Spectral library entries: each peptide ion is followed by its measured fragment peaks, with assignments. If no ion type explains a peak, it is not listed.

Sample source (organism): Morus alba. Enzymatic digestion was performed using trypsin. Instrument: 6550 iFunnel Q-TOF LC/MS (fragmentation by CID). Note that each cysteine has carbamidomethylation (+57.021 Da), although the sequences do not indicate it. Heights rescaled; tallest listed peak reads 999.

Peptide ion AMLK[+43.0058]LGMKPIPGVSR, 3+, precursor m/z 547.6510
70.063	125	immonium P
72.080	146	immonium V
84.079	231	immonium K-NH3
86.096	477	immonium L/I
127.086	345	int PG-CO
155.082	200	int PG
175.088	885	a2
183.146	113	int PI-CO
203.083	573	b2
211.144	104	int PI
258.149	999	y5++
316.166	193	b3
470.236	111	b4-NH3
487.267	72	b4
512.290	81	y10-H2O++
515.290	999	y5
521.291	289	y10++
555.309	86	b10-NH3++
577.844	510	y11++
583.329	96	b5-NH3
663.387	210	y12++
719.928	423	y13++
720.431	444	y13++ M+1
725.421	288	y7
853.518	80	y8
Probability correct: 90%

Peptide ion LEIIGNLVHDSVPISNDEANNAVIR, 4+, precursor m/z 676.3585
70.064	917	immonium P
72.079	651	immonium V
86.095	999	immonium L/I
215.137	845	a2
227.175	254	int II
243.132	869	b2
288.203	260	y2
356.215	418	b3
387.272	319	y3
458.309	363	y4
469.311	165	b4
527.246	272	int PISND
572.353	250	y5
587.323	191	b11-H2O++
596.332	204	b11++
636.850	203	b12-H2O++
645.853	248	b12++
698.357	315	y13-NH3++
706.860	193	y13++
757.433	425	y7
886.471	159	y8
1001.499	176	y9
1290.681	150	b12
Probability correct: 99%